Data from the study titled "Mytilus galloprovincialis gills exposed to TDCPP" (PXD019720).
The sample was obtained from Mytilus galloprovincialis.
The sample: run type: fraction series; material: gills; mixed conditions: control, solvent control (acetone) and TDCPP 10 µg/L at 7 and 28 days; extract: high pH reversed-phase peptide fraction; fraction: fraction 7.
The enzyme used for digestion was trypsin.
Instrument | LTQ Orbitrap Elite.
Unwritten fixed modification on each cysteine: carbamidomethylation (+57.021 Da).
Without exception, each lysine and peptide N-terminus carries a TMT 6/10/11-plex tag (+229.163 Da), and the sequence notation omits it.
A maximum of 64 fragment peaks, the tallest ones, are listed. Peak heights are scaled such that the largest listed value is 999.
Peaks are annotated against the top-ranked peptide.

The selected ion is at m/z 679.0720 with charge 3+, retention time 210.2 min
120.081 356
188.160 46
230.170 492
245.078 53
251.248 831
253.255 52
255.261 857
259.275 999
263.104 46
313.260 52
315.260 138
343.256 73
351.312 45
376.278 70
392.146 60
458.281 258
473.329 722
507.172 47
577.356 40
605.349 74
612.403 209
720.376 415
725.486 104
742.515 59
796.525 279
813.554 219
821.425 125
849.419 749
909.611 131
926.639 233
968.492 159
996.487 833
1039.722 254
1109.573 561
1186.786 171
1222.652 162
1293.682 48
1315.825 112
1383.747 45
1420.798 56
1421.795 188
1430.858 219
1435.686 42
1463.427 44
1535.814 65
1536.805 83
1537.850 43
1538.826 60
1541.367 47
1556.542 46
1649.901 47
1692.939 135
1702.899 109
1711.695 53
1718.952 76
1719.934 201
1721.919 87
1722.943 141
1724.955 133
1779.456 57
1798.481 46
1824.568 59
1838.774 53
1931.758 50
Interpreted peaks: 376.278 [y1 +K], 473.329 [y2 +P], 742.515 [y4 +LR], 813.554 [y5 +A], 926.639 [y6 +I], 1039.722 [y7 +L], 1186.786 [y8 +F], 1315.825 [y9 +E], 1430.858 [y10 +D], 1692.939 [y12 +DF], 343.256 [b1 +L], 458.281 [b2 +D], 605.349 [b3 +F], 720.376 [b4 +D], 849.419 [b5 +E], 996.487 [b6 +F], 1109.573 [b7 +L], 1222.652 [b8 +I], 1293.682 [b9 +A], 612.403 [y3-NH3], 725.486 [y4-NH3], 796.525 [y5-NH3], 909.611 [y6-NH3], 315.260 [a1], 577.356 [a3], 821.425 [a5], 968.492 [a6], 245.078 [internal DE], 263.104 [internal DF], 392.146 [internal FDE], 507.172 [internal DFDE], 120.081 [F immonium], 230.170 [intact tag]
Leading candidate: LDFDEFLIALRPK
ID confidence: 99%
Competing matches: none close
Mass error: +1.1 ppm | Share of listed intensity explained: 62%